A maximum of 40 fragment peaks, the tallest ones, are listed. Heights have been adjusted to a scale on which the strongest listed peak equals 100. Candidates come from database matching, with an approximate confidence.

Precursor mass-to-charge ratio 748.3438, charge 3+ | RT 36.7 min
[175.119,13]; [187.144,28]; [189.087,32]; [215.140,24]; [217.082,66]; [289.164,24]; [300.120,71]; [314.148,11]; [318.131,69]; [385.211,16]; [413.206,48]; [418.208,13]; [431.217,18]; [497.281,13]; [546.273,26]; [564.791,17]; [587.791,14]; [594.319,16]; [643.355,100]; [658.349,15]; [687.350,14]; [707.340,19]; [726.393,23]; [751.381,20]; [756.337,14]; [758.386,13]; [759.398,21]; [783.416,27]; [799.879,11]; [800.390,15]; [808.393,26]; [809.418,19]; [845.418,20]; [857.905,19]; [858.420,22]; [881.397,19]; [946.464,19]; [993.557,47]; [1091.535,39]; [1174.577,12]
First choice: SETLVNAQQT(ph)PLGT(ph)PKENR
P(correct): 99%
Modifications: phosphorylation on T10 and phosphorylation on T14 | Molecular formula: C87H149N27O38P2 | Monoisotopic mass: 2242.0032 Da | Backbone bonds with an ion: 9 of 18 | Protein: Paralemmin-1 (Palm, Q9Z0P4) | Precursor neutral mass: 2242.010 Da
Fragment annotation: 175.119 -> y1, 289.164 -> y2, 418.208 -> y3, 643.355 -> y5, 881.397 -> y7, 1091.535 -> y9, 546.273 -> y9++, 217.082 -> b2, 318.131 -> b3, 431.217 -> b4, 726.393 -> y6-H3PO4, 783.416 -> y7-H3PO4, 993.557 -> y9-H3PO4, 497.281 -> y9-H3PO4++, 1174.577 -> y10-H3PO4, 587.791 -> y10-H3PO4++, 808.393 -> y14-H3PO4++, 300.120 -> b3-H2O, 413.206 -> b4-H2O, 189.087 -> a2, 187.144 -> int(TL-CO), 215.140 -> int(TL), 314.148 -> int(NAQ)

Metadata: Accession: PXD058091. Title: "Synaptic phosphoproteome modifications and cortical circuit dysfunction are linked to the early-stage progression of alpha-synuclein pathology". In terms of species, the sample is from Mus musculus. Recorded for this sample: strain: C57; material: sensorimotor cortex homogenate; treatment: monomeric alpha-synuclein (control); time: 3 months post-injection; extract: phosphopeptide enrichment (PolyMAC). Protease for the digest: trypsin. Run on Orbitrap Fusion Lumos, fragmented with HCD.